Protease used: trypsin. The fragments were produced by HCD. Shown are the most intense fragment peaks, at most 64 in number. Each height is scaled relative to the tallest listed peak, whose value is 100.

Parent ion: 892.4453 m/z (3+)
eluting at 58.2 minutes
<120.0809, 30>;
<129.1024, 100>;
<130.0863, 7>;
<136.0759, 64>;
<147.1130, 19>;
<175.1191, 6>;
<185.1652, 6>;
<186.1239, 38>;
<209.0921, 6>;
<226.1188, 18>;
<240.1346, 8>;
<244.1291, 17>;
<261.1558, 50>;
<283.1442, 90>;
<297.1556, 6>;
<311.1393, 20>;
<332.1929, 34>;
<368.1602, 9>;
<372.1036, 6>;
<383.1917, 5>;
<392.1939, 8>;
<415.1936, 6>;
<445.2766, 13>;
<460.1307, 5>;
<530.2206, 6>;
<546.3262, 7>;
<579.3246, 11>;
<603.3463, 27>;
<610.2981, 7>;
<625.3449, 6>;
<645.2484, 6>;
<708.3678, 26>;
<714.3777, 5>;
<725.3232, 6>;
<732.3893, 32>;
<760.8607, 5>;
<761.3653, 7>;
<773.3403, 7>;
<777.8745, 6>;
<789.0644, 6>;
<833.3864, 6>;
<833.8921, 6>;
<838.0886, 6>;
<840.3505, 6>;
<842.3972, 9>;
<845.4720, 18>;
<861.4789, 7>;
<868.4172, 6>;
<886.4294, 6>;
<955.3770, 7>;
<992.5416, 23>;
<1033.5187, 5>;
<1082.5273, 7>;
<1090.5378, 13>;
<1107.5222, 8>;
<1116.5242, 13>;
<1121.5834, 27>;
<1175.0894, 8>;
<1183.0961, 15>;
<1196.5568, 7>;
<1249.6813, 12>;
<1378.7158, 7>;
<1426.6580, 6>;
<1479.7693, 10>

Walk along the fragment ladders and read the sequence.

From precursor m/z 892.4453 and charge 3+, the neutral mass comes to 2674.314 Da.

y ions: C-terminus first, starting mass water plus a proton (19.018):
y1 147.1130: +128.0952 = K
y2 261.1558: +114.0428 = N
y3 332.1929: +71.0371 = A
y4 445.2766: +113.0837 = L/I
y5 546.3262: +101.0496 = T
y6 603.3463: +57.0201 = G
y7 732.3893: +129.0430 = E
y8 845.4720: +113.0827 = L/I
y9 992.5416: +147.0696 = F
y10 1121.5834: +129.0418 = E
y11 1249.6813: +128.0979 = K
y12 1378.7158: +129.0345 = E
y13 1479.7693: +101.0535 = T
From the last y ion to the intact peptide (MH+): 1195.55 = an open gap

b ions in order from the N-terminus, measured from a proton (1.007):
b2 311.1393: +310.1320 = possibly F + Y (order not shown)
b3 368.1602: +57.0209 = G
b5 610.2981: +242.1379 = possibly E + L/I, or K + N (order not shown)
b6 725.3232: +115.0251 = D
b7 840.3505: +115.0273 = D
b8 955.3770: +115.0265 = D
b10 1196.5568: +241.1798 = possibly K + L/I (order not shown)
b12 1426.6580: +230.1012 = possibly E + T, or M + V (order not shown)

These singly charged ions give only part of the sequence: {310.1320}G{242.1379}DDD{241.1798}TEKEFLEGTLANK. L is written for L/I.

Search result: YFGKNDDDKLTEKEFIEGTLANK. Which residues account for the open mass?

YF accounts for the 310.1320 gap (calc. 310.132).
KN accounts for the 242.1379 gap (calc. 242.138).
KL accounts for the 241.1798 gap (calc. 241.179).
Its calculated mass is 2674.313 Da, and the precursor gives 2674.314.

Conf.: confident
Fragment annotation: 129.1024 y1-H2O, 283.1442 a2, 136.0759 imm(Y), 261.1558 y2, 186.1239 int GK, 332.1929 y3, 732.3893 y7, 120.0809 imm(F), 603.3463 y6, 1121.5834 y10, 992.5416 y9, 311.1393 b2, 147.1130 y1, 845.4720 y8, 244.1291 y2-NH3, 1183.0961 y21 2+, 1090.5378 y19 2+, 445.2766 y4, 1249.6813 y11, 1479.7693 y13, 368.1602 b3, 842.3972 b14 2+, 1107.5222 b19-NH3 2+, 546.3262 y5, 1378.7158 y12, 955.3770 b8, 130.0863 y1-NH3, 1196.5568 b10, 610.2981 b5, 833.8921 b14-H2O 2+ M+1, 415.1936 int GKND, 625.3449 y11 2+, 789.0644 y21 3+, 838.0886 y22 3+, 725.3232 b6, 777.8745 b13 2+, 840.3505 b7, 833.3864 b14-H2O 2+, 1426.6580 b12, 460.1307 int NDDD, 714.3777 y7-H2O, 1033.5187 y18 2+